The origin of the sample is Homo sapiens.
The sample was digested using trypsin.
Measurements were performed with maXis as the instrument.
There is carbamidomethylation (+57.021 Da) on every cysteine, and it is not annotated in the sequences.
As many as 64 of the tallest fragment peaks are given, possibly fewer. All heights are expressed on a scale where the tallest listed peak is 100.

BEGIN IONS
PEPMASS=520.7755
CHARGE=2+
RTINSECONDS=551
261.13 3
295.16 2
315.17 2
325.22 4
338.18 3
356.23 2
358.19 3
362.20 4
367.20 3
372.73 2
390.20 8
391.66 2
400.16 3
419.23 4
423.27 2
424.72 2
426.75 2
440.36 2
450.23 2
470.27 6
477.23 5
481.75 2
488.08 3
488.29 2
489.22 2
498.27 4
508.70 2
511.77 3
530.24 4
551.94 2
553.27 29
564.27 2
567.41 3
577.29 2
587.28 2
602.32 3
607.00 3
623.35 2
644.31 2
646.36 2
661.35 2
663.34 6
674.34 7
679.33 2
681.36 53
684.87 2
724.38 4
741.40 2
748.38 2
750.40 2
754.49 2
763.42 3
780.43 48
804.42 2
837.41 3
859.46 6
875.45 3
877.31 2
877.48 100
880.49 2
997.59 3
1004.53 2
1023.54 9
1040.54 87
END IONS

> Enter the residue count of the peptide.
The peptide is 9 residues long.

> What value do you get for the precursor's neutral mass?
From (m/z − 1.00728) × 2 we get 1039.536 Da.

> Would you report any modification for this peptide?
None.

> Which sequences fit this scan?
YPVKYGEGK (99%)

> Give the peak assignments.
  261.13 b2
  315.17 y3-H2O
  325.22 int PVK
  390.20 y4
  488.29 b4
  511.77 prec-H2O(2+)
  553.27 y5
  681.36 y6
  780.43 y7
  837.41 b7
  859.46 y8-H2O
  877.48 y8
  1040.54 prec

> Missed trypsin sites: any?
1 (after K4).